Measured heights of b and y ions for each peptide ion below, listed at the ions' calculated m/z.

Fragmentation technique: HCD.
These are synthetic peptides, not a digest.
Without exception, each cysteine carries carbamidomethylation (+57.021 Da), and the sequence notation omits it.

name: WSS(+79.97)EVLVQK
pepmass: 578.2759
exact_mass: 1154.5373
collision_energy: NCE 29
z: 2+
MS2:
{147.113, 60} [y1+]
{274.119, 34} [b2+]
{275.171, 86} [y2+]
{374.240, 86} [y3+]
{441.117, 8} [b3+]
{487.324, 100} [y4+]
{570.160, 5} [b4+]
{586.392, 52} [y5+]
{715.435, 37} [y6+]
{782.312, 6} [b6+]
{881.380, 10} [b7+]
{882.433, 78} [y7+]
{969.465, 60} [y8+]
//

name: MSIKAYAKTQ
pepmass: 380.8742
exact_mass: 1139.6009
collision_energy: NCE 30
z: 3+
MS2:
{147.076, 40} [y1+]
{219.080, 10} [b2+]
{248.124, 53} [y2+]
{305.663, 2} [y5++]
{376.219, 44} [y3+]
{405.229, 100} [y7++]
{447.256, 54} [y4+]
{461.771, 8} [y8++]
{505.287, 36} [y9++]
{531.296, 2} [b5+]
{610.320, 53} [y5+]
{681.357, 79} [y6+]
{809.452, 41} [y7+]
//

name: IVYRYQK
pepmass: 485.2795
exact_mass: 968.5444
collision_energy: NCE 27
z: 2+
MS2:
{147.113, 12} [y1+]
{213.160, 30} [b2+]
{379.203, 9} [y5++]
{412.227, 2} [b6++]
{428.737, 21} [y6++]
{438.235, 2} [y3+]
{532.324, 4} [b4+]
{594.336, 5} [y4+]
{695.388, 4} [b5+]
{757.399, 100} [y5+]
{823.446, 19} [b6+]
{856.468, 31} [y6+]
//

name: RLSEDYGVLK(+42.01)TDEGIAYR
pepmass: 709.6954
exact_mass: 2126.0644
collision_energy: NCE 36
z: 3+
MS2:
{175.119, 26} [y1+]
{338.182, 15} [y2+]
{409.219, 26} [y3+]
{411.193, 2} [b7++]
{486.267, 6} [b4+]
{522.303, 7} [y4+]
{579.325, 52} [y5+]
{601.294, 54} [b5+]
{708.367, 65} [y6+]
{764.357, 10} [b6+]
{821.379, 90} [b7+]
{823.394, 52} [y7+]
{920.447, 65} [b8+]
{924.442, 100} [y8+]
{1033.531, 41} [b9+]
{1094.548, 40} [y9+]
{1203.637, 9} [b10+]
{1207.632, 21} [y10+]
//

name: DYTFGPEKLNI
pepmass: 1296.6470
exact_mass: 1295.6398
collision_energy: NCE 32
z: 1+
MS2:
{246.145, 11} [y2+]
{380.145, 38} [b3+]
{487.324, 87} [y4+]
{584.235, 18} [b5+]
{713.419, 82} [y6+]
{770.441, 67} [y7+]
{810.330, 15} [b7+]
{917.509, 28} [y8+]
{1018.557, 11} [y9+]
{1051.510, 100} [b9+]
{1165.552, 43} [b10+]
{1181.620, 13} [y10+]
//

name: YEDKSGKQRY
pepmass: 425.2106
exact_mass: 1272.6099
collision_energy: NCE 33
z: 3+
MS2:
{182.081, 3} [y1+]
{293.113, 3} [b2+]
{338.182, 8} [y2+]
{369.698, 10} [y6++]
{433.746, 36} [y7++]
{466.241, 29} [y3+]
{491.259, 39} [y8++]
{546.775, 67} [b9++]
{555.781, 42} [y9++]
{594.336, 9} [y4+]
{651.357, 47} [y5+]
{738.389, 100} [y6+]
{866.484, 5} [y7+]
//

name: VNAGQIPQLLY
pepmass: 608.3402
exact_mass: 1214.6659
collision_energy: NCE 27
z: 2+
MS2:
{182.081, 37} [y1+]
{214.119, 10} [b2+]
{285.156, 6} [b3+]
{295.165, 33} [y2+]
{342.177, 2} [b4+]
{408.249, 3} [y3+]
{470.236, 21} [b5+]
{536.308, 2} [y4+]
{583.320, 62} [b6+]
{633.361, 100} [y5+]
{680.373, 4} [b7+]
{746.445, 16} [y6+]
{808.431, 59} [b8+]
{921.515, 80} [b9+]
{1002.562, 1} [y9+]
{1034.599, 15} [b10+]
//

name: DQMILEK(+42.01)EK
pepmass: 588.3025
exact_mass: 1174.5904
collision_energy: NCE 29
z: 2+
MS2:
{147.113, 3} [y1+]
{244.093, 100} [b2+]
{276.155, 4} [y2+]
{375.133, 37} [b3+]
{446.261, 18} [y3+]
{466.760, 1} [y7++]
{488.217, 7} [b4+]
{575.304, 27} [y4+]
{688.388, 87} [y5+]
{801.472, 62} [y6+]
{932.512, 77} [y7+]
//

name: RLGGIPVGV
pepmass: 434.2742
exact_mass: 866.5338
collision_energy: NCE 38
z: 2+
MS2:
{118.086, 23} [y1+]
{175.108, 30} [y2+]
{274.176, 2} [y3+]
{371.229, 4} [y4+]
{384.235, 25} [b4+]
{497.319, 100} [b5+]
{594.372, 8} [b6+]
{693.441, 10} [b7+]
{750.462, 8} [b8+]
//

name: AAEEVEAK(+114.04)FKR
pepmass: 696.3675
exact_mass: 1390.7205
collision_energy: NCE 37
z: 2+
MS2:
{143.081, 37} [b2+]
{175.119, 37} [y1+]
{272.124, 26} [b3+]
{303.214, 12} [y2+]
{401.167, 21} [b4+]
{450.282, 16} [y3+]
{560.809, 8} [y8++]
{692.420, 19} [y4+]
{763.457, 54} [y5+]
{892.500, 100} [y6+]
{991.568, 66} [y7+]
{1120.611, 41} [y8+]
{1249.654, 22} [y9+]
{1320.691, 7} [y10+]
//

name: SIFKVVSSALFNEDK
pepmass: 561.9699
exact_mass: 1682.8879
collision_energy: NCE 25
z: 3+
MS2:
{147.113, 3} [y1+]
{201.123, 22} [b2+]
{262.140, 7} [y2+]
{326.650, 11} [y5++]
{337.715, 2} [b6++]
{348.192, 2} [b3+]
{383.193, 17} [y6++]
{391.182, 4} [y3+]
{418.711, 3} [y7++]
{424.747, 2} [b8++]
{460.266, 4} [b9++]
{462.227, 2} [y8++]
{476.287, 1} [b4+]
{505.225, 30} [y4+]
{505.743, 1} [y9++]
{516.808, 2} [b10++]
{575.355, 6} [b5+]
{652.294, 100} [y5+]
{668.859, 3} [y12++]
{674.424, 8} [b6+]
{742.393, 49} [y13++]
{761.456, 5} [b7+]
{765.378, 44} [y6+]
{836.415, 11} [y7+]
{848.488, 10} [b8+]
{919.525, 30} [b9+]
{923.447, 7} [y8+]
{1010.479, 7} [y9+]
{1032.609, 6} [b10+]
{1109.547, 4} [y10+]
{1208.616, 5} [y11+]
//